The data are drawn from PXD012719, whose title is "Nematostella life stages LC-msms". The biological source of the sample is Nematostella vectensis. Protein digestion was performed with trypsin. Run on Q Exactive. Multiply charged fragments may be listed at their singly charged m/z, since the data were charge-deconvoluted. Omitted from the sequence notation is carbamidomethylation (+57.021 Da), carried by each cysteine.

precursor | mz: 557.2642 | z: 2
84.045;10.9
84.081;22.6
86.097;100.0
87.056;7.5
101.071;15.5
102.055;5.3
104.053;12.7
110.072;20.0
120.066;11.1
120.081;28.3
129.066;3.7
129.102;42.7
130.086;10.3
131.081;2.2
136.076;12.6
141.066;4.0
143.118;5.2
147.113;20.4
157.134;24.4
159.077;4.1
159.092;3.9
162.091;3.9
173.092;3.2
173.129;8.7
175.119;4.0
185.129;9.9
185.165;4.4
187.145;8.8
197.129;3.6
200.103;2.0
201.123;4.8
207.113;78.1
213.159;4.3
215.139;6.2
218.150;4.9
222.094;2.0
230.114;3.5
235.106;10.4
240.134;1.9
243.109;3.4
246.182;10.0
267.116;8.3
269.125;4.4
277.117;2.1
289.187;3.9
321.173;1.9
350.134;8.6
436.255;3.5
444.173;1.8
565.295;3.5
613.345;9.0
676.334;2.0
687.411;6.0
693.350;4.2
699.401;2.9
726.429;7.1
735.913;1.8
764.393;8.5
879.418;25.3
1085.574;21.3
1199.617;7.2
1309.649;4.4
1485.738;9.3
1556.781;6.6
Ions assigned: imm(E-18) 84.045, imm(K-17) 84.081, imm(Q) 101.071, imm(E) 102.055, imm(F) 120.081, y1-18 129.102, y1-17 130.086, y1 147.113, y2-17 201.123, a2 207.113, y2 218.150, b2 235.106, y3 289.187, b3 350.134, y4 436.255, internal-DAQE 444.173, y5 565.295, y6-17 676.334, y6 693.350, y7 764.393, y8 879.418
Top hit: SFDAQEFAAK, 99%
Theoretical neutral mass: 1112.5138 Da | Mass error: +0.0 ppm | Backbone bonds with an ion: 8 of 9 | Protein match: Uncharacterized protein (NEMVEDRAFT_v1g238827, A7RJX0) | Position in protein: 210-219 | Residues the ladder does not order: S1-F2